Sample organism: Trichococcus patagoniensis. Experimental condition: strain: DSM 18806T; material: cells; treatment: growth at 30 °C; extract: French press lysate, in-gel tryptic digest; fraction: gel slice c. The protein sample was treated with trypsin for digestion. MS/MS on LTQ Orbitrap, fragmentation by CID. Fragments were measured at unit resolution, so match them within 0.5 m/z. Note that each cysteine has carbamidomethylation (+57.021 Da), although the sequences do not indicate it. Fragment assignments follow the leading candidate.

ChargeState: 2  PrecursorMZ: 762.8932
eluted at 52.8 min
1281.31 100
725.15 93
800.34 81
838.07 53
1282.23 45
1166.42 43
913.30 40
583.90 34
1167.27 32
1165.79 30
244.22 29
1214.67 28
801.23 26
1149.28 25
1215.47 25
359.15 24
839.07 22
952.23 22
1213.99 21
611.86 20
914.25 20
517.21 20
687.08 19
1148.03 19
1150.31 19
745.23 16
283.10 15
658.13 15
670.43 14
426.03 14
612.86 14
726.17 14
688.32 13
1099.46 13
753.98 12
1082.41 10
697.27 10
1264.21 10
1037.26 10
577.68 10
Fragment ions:
244.22: y2
359.15: y3
687.08: y6
800.34: y7
913.30: y8
1099.46: y9
1214.67: y10
426.03: b3
611.86: b4
725.15: b5
838.07: b6
952.23: b7
1166.42: b9
1281.31: b10
1082.41: y9-NH3
1149.28: b9-NH3
283.10: a2
697.27: a5
753.98: precursor-H2O++
726.17: b5 iso1
801.23: y7 iso1
839.07: b6 iso1
914.25: y8 iso1
1150.31: b9-NH3 iso1
1167.27: b9 iso1
1215.47: y10 iso1
1282.23: b10 iso1
Peptide: YFDWIINTIDPK - very strong, 99%
Modified residues: none
Formula: C74H105N15O20
Theoretical neutral mass: 1523.7660 Da
Bond coverage: 8 of 11
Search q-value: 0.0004
Source protein: Medium-chain acyl-[acyl-carrier-protein] hydrolase (C8U37_1238, A0A2T5IBQ6)
Position in protein: 177-188
Taxon: Trichococcus patagoniensis
Observed mass: 1523.772 Da
Order not shown by the fragments: Y1-F2, T8-I9, P11-K12